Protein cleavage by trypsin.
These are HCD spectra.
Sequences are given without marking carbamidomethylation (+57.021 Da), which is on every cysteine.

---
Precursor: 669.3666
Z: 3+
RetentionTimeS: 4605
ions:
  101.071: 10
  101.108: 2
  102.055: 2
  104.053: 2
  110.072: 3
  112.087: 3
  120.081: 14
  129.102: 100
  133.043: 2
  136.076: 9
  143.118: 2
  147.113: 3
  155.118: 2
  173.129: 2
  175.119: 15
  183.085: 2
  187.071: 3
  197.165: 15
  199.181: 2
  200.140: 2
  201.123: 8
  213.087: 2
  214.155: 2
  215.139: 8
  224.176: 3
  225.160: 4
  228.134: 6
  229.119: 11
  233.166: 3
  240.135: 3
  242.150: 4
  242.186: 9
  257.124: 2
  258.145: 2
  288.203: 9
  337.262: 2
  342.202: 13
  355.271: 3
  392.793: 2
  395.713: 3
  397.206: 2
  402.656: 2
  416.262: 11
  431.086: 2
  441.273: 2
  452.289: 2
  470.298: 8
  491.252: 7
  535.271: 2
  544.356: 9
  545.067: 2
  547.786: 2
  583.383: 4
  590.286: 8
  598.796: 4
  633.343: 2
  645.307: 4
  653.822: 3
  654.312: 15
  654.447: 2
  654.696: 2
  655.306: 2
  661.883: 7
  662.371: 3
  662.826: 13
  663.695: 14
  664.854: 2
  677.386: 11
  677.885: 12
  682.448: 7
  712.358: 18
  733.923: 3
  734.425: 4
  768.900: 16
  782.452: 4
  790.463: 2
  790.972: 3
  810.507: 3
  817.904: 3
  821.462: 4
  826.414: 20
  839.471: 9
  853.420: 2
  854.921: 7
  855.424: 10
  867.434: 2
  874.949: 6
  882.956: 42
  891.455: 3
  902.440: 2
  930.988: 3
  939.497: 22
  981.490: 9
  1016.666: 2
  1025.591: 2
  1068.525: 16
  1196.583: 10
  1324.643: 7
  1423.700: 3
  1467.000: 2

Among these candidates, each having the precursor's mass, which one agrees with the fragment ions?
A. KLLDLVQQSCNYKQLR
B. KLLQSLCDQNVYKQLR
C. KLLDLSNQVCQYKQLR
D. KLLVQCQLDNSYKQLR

Answer: A

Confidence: 0.99
Assignments:
| m/z | ion |
|---|---|
| 101.071 | Q immonium |
| 101.108 | a1 |
| 112.087 | R-NH3 immonium |
| 133.043 | C(cam) immonium |
| 136.076 | Y immonium |
| 175.119 | y1 |
| 200.140 | VQ-CO internal |
| 201.123 | LD-CO internal |
| 214.155 | QL-CO internal |
| 224.176 | b2-H2O |
| 225.160 | b2-NH3 |
| 228.134 | VQ internal |
| 229.119 | LD internal |
| 242.150 | QL internal |
| 242.186 | b2 |
| 257.124 | QQ internal |
| 288.203 | y2 |
| 337.262 | b3-H2O |
| 342.202 | LLD internal |
| 355.271 | b3 |
| 416.262 | y3 |
| 441.273 | LDLV internal |
| 452.289 | b4-H2O |
| 470.298 | b4 |
| 491.252 | y7 2+ |
| 544.356 | y4 |
| 583.383 | b5 |
| 590.286 | y9-NH3 2+ |
| 598.796 | y9 2+ |
| 653.822 | y10-H2O 2+ |
| 654.312 | y10-NH3 2+ |
| 662.826 | y10 2+ |
| 663.695 | precursor-NH3 3+ |
| 682.448 | b6 |
| 712.358 | y11 2+ |
| 768.900 | y12 2+ |
| 810.507 | b7 |
| 817.904 | y13-NH3 2+ |
| 821.462 | y6 |
| 826.414 | y13 2+ |
| 882.956 | y14 2+ |
| 930.988 | y15-NH3 2+ |
| 939.497 | y15 2+ |
| 981.490 | y7 |
| 1025.591 | b9 |
| 1068.525 | y8 |
| 1196.583 | y9 |
| 1324.643 | y10 |
| 1423.700 | y11 |